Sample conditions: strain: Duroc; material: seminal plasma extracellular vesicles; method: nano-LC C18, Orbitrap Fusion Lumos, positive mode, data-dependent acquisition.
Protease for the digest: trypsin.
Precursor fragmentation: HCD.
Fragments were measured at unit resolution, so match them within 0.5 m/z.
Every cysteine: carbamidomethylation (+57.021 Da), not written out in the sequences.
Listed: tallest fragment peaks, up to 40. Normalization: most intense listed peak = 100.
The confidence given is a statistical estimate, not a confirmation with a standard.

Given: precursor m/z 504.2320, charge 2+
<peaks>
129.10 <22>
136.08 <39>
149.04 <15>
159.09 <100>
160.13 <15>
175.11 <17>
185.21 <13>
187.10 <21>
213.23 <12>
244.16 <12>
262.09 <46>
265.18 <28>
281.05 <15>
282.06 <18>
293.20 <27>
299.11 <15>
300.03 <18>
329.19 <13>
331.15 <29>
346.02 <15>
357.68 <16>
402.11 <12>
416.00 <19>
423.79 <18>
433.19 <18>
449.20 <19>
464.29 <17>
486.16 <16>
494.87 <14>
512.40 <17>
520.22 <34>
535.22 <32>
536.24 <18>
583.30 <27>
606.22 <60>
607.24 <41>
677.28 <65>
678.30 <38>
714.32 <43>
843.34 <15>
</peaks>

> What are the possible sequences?
SGWAAASDSR
Assignment confidence: 99%

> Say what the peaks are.
175.11 [y1], 262.09 [y2], 464.29 [y4], 535.22 [y5], 606.22 [y6], 677.28 [y7], 331.15 [b3], 402.11 [b4], 244.16 [y2-H2O], 159.09 [immonium W]

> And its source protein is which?
Glutathione hydrolase 1 proenzyme (GGT1, P20735), residues 551 to 560 (shared; other genes: 3).

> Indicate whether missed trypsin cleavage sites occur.
Zero.